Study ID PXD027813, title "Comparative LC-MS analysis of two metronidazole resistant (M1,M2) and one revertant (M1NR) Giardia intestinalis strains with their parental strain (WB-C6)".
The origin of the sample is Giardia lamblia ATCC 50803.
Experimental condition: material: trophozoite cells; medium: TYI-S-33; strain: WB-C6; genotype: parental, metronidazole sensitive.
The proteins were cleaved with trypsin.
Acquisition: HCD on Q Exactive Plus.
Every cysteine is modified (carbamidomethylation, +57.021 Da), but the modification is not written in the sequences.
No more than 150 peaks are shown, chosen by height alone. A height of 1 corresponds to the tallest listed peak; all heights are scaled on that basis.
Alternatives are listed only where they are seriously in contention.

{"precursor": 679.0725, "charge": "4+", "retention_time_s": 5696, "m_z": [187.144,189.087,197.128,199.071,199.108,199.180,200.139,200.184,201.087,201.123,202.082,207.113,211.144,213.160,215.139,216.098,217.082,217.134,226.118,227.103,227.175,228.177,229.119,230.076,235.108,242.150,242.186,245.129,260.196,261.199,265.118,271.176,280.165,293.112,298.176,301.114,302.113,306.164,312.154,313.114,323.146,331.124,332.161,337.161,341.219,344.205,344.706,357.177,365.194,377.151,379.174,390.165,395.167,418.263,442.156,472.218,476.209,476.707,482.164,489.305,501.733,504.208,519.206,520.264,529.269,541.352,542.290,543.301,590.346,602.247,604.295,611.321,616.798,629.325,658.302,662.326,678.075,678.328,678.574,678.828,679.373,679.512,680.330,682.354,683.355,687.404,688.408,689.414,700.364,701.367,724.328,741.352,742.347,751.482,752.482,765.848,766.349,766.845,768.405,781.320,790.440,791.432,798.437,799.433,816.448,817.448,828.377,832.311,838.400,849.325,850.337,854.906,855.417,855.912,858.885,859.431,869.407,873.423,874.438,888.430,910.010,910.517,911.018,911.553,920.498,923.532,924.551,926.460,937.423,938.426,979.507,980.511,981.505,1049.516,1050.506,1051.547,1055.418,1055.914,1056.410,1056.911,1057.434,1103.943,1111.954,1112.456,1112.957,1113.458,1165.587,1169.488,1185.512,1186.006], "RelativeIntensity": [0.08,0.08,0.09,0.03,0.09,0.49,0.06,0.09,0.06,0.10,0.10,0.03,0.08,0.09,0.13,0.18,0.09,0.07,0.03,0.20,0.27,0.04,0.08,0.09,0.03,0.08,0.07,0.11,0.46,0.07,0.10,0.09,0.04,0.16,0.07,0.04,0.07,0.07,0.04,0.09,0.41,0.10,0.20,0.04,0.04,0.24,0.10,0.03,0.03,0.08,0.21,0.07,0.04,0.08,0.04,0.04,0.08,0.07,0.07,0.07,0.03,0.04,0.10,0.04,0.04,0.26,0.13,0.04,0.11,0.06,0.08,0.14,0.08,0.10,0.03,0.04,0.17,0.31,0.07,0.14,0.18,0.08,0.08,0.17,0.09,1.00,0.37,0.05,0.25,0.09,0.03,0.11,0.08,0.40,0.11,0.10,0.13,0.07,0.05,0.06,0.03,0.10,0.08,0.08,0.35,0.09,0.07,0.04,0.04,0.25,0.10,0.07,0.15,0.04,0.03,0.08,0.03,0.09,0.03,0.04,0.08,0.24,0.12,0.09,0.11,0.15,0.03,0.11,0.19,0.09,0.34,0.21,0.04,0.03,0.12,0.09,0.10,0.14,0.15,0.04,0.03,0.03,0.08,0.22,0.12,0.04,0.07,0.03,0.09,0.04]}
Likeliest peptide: PFSPISAPEYETNDWYEPTASALK
Posterior probability: 99%
Competing matches: -
Formula: C125H177N27O41
Monoisotopic mass: 2712.2595 Da
Error: +0.5 ppm
Matched intensity: 35%
Bonds covered: 14 of 23
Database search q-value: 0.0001
Neutral mass: 2712.261 Da
Order not shown by the fragments: P1-F2, P4-I5, P8-E9, Y10-D14, S21-A22, L23-K24
Assignments:
201.123,y4-NH3^2
217.134,a2
242.186,y2-H2O
245.129,b2
260.196,y2
261.199,y2 iso1
280.165,int(SPI-H2O)
298.176,int(SPI)
313.114,int(TND-H2O)
331.124,int(TND)
332.161,b3
344.205,y7^2
344.706,y7^2 iso1
357.177,int(PTAS)
390.165,int(PEY)
418.263,y4
489.305,y5
519.206,int(PEYE)
542.290,b5
590.346,y6
611.321,b6-H2O
629.325,b6
682.354,b7-H2O
683.355,b7-H2O iso1
687.404,y7
688.408,y7 iso1
689.414,y7 iso2
700.364,b7
701.367,b7 iso1
798.437,y8-H2O
816.448,y8
817.448,y8 iso1
926.460,b9
979.507,y9
980.511,y9 iso1
981.505,y9 iso2
1165.587,y10